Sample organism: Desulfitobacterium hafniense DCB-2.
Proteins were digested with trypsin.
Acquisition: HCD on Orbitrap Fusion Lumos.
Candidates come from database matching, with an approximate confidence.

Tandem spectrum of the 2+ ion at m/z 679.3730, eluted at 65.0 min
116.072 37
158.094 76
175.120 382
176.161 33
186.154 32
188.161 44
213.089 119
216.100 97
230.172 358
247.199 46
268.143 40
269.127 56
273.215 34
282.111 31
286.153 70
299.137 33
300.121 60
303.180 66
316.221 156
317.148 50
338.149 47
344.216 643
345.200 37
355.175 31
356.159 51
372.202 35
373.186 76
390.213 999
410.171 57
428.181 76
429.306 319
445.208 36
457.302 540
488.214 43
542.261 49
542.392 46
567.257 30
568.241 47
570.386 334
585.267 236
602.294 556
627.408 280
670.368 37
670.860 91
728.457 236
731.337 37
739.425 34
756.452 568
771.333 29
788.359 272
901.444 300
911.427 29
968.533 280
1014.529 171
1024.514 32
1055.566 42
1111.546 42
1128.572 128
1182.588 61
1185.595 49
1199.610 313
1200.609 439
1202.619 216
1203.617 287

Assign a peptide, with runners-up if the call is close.
[TMT6plex]-NIIGEPDSQR
How sure: confident

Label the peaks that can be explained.
y_3+ 390.213, b_1+ 344.216, b_5+ 756.452, y_5+ 602.294, b_2+ 457.302, y_1+ 175.120, cleaved tag 230.172, b_3+ 570.386, a_2+ 429.306, y_8+ 901.444, b_4+ 627.408, b_7+ 968.533, y_7+ 788.359, a_5+ 728.457, y_5-NH3+ 585.267, y_9+ 1014.529, a_1+ 316.221, PD internal 213.089, SQ internal 216.100, p-NH3++ 670.860, y_3-NH3+ 373.186, y_1-NH3+ 158.094, PDSQ internal 428.181, y_2-NH3+ 286.153, y_2+ 303.180, PDS internal 300.121, a_3+ 542.392, y_4-NH3+ 488.214, b_8+ 1055.566, p-H2O++ 670.368, y_6+ 731.337, y_3-H2O+ 372.202, b_5-NH3+ 739.425, PDS-H2O internal 282.111, y_7-NH3+ 771.333

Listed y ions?
y1, y2, y3, y5, y6, y7, y8 and y9.